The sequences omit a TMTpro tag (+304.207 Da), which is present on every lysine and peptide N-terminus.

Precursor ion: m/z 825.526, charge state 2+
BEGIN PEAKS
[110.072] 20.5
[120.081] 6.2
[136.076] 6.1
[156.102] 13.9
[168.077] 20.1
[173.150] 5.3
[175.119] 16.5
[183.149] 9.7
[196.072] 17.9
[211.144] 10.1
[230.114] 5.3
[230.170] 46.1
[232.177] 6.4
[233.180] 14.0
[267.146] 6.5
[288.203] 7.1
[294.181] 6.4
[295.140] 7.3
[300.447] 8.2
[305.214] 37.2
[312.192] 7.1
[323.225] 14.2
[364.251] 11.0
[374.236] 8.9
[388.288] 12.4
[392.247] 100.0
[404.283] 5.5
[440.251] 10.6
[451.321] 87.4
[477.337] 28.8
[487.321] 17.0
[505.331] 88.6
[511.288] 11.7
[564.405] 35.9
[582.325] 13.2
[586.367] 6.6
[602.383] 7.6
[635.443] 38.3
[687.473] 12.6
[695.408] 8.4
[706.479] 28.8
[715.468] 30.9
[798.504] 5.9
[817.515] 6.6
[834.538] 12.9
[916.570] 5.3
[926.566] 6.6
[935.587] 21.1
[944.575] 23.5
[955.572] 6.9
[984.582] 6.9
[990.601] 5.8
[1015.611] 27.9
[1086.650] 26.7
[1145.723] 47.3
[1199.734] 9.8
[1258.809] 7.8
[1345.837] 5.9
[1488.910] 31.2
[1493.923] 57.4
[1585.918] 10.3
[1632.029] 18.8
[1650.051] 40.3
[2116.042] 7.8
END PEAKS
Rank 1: SLPLTQAALK
Confidence: high
Theoretical neutral mass: 1649.0373 Da; Intensity explained: 67%; Protein: Treacle protein (TCOF1, Q13428); Organism: Homo sapiens; Neutral mass: 1649.037 Da
Annotation: {"y1": 451.321, "y2": 564.405, "y3": 635.443, "y4": 706.479, "y5": 834.538, "y6": 935.587, "y8": 1145.723, "y9": 1258.809, "b1": 392.247, "b2": 505.331, "b3": 602.383, "b4": 715.468, "b6": 944.575, "b7": 1015.611, "b8": 1086.650, "b9": 1199.734, "y5-NH3": 817.515, "b2-H2O": 487.321, "b5-H2O": 798.504, "b6-H2O": 926.566, "a1": 364.251, "a2": 477.337, "a4": 687.473, "prec": 1650.051, "internal LP-CO": 183.149, "internal LP": 211.144, "internal TQ": 230.114, "internal PLT-H2O": 294.181, "internal PLT": 312.192, "internal PLTQ": 440.251, "internal PLTQA": 511.288, "internal PLTQAA": 582.325, "intact tag": 305.214}

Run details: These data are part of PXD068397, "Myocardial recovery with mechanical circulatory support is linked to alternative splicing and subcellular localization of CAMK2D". Source organism: Homo sapiens. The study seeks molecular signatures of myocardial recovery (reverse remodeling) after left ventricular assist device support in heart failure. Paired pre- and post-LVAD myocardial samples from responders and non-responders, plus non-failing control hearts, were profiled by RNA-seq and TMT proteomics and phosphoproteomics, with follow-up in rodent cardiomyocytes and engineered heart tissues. The digestion used trypsin. Instrument | Q Exactive HF-X. Multiply charged fragments may be listed at their singly charged m/z, since the data were charge-deconvoluted.